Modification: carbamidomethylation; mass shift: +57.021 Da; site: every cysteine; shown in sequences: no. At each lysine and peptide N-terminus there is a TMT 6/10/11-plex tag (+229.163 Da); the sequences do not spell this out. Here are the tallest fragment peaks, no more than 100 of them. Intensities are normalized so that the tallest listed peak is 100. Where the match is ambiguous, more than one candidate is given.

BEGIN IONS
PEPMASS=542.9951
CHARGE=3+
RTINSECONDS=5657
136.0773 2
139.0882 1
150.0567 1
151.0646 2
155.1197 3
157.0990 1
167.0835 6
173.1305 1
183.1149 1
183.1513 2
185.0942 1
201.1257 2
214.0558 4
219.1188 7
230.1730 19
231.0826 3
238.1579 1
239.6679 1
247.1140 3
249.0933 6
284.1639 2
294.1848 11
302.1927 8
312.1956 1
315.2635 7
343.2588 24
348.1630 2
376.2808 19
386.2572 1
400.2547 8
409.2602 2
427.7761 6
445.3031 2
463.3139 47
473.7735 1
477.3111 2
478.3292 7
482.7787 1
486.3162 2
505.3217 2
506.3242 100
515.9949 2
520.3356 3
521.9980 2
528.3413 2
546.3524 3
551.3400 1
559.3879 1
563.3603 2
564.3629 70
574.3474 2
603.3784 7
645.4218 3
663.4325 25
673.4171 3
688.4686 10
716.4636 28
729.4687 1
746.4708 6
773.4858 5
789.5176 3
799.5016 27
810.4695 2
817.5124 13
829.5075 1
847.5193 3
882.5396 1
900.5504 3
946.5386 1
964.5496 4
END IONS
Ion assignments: 136.0773 is Y immonium; 173.1305 is int. VT-CO; 183.1149 is int. VT-H2O; 201.1257 is int. VT; 219.1188 is int. M(ox)V-CO; 230.1730 is cleaved tag; 231.0826 is int. TM(ox)-H2O; 247.1140 is int. M(ox)V; 249.0933 is int. TM(ox); 294.1848 is int. PLT-H2O; 312.1956 is int. PLT; 315.2635 is a1; 343.2588 is b1; 348.1630 is int. TM(ox)V; 376.2808 is y1; 445.3031 is y2-H2O; 463.3139 is y2; 478.3292 is a2; 506.3242 is b2; 546.3524 is y3-H2O; 564.3629 is y3; 603.3784 is b3; 645.4218 is y4-H2O; 663.4325 is y4; 688.4686 is a4; 716.4636 is b4; 746.4708 is y5-CH4SO; 789.5176 is a5; 799.5016 is b5-H2O; 810.4695 is y5; 817.5124 is b5; 847.5193 is y6-CH4SO; 900.5504 is b6-CH4SO; 946.5386 is b6-H2O; 964.5496 is b6
Top candidate: LYPLTM(ox)VTSK, confident
Theoretical neutral mass: 1625.9468 Da | Precursor error: +10.2 ppm | Backbone bonds with an ion: 9 of 9 | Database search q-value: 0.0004 | Source protein: Glucose-1-phosphate thymidylyltransferase (Dhaf_4472, B8FWH6) | Position in protein: 14-23 | Observed mass: 1625.963 Da

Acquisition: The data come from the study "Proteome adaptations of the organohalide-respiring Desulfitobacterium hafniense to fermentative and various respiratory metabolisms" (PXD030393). This sample is of Desulfitobacterium hafniense DCB-2 origin. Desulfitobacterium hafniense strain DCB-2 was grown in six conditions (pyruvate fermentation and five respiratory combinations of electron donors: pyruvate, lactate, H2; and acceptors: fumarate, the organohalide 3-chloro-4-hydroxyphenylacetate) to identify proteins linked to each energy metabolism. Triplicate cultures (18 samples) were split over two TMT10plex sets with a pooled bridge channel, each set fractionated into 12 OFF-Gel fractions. Proteins were digested with trypsin. Tandem mass spectra were obtained on Orbitrap Fusion Lumos by means of HCD fragmentation.